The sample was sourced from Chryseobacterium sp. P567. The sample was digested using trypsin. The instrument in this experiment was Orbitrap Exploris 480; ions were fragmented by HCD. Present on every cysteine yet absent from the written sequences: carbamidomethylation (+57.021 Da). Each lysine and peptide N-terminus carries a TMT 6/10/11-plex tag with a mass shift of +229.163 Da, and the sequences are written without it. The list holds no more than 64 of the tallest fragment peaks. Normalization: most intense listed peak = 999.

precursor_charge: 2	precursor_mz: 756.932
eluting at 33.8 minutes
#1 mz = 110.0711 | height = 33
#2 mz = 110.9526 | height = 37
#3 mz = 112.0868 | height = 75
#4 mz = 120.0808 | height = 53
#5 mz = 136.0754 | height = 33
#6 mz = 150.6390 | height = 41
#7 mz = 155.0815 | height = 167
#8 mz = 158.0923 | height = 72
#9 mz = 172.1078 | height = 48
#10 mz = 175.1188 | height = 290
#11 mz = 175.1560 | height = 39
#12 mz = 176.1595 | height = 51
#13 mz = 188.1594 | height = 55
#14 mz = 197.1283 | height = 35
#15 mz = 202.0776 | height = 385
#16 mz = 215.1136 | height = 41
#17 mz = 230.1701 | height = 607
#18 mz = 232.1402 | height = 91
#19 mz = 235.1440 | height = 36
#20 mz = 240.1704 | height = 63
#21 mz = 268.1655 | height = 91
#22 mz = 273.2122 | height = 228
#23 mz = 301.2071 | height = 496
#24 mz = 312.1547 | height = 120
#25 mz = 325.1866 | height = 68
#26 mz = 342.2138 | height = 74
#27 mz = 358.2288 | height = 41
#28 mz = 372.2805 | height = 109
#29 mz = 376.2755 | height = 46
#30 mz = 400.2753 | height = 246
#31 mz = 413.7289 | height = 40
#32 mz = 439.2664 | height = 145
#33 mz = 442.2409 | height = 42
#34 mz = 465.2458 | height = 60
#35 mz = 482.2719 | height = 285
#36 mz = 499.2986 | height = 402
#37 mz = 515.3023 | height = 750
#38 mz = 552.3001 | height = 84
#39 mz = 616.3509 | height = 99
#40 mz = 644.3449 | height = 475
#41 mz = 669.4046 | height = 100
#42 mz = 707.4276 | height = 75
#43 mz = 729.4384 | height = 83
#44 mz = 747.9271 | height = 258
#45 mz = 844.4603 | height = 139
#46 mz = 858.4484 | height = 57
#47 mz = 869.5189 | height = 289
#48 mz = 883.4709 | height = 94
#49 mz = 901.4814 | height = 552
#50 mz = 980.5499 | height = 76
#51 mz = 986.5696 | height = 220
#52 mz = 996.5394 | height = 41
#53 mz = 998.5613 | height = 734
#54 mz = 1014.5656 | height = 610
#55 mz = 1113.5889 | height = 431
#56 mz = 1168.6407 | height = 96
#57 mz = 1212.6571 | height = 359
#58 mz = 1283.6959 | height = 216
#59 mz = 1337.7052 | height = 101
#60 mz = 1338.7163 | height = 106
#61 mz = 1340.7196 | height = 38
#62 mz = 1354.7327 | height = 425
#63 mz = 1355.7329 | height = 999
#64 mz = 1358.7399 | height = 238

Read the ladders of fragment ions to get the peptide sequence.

Converting the precursor at m/z 756.932 (2+) to neutral mass gives 1511.849 Da.

y-ion ladder, read starting at the C-terminus, from H2O plus a proton (19.018):
y1 175.1188: +156.1010 = R
y2 232.1402: +57.0214 = G
y(n) 499.2986: +267.1584 = a gap, left open
y(n) 669.4046: +170.1060 = a gap consistent with A + V, or G + L/I
y(n) 869.5189: +200.1143 = a gap consistent with L/I + S, or T + V
y(n) 998.5613: +129.0424 = E
y(n) 1113.5889: +115.0276 = D
y(n) 1212.6571: +99.0682 = V
Mass difference, last y ion to MH+: 300.20 = A with the terminal +229.16

Take a proton (1.007) as the start and read the b series from the N-terminus:
b1 301.2071: +300.1998 = A with the terminal +229.16
b2 400.2753: +99.0682 = V
b3 515.3023: +115.0270 = D
b4 644.3449: +129.0426 = E
b6 844.4603: +200.1154 = a gap consistent with L/I + S, or T + V
b7 901.4814: +57.0211 = G
b8 1014.5656: +113.0842 = L/I
b10 1168.6407: +154.0751 = a gap consistent with G + P
Between the last b ion and the whole peptide (MH+ - H2O): 326.21 = a gap, left open

The complement of y 232.1402 lies 113.08 from b 1168.6407: L/I

These steps get as far as AVDE[200.1154]GL[154.0751]LGR, leaving the gaps open. Each L may be isoleucine.

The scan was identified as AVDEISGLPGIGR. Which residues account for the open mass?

200.1154: IS, 200.116 by calculation
154.0751: PG, 154.074 by calculation
Whole peptide: calculated 1511.851 Da, measured 1511.849.

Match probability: 99%
Peak annotations:
515.3023,b3+
998.5613,y10+
1014.5656,b8+
230.1701,whole tag
901.4814,b7+
301.2071,b1+
644.3449,b4+
1113.5889,y11+
499.2986,y5+
1212.6571,y12+
175.1188,y1+
869.5189,y9+
482.2719,y5-NH3+
747.9271,prec-H2O++
400.2753,b2+
273.2122,a1+
986.5696,a8+
155.0815,int PG
844.4603,b6+
372.2805,a2+
669.4046,y7+
616.3509,a4+
1168.6407,b10+
883.4709,b7-H2O+
232.1402,y2+
268.1655,int GLP
980.5499,y10-H2O+
112.0868,imm R-NH3
158.0923,y1-NH3+
325.1866,int GLPG
215.1136,y2-NH3+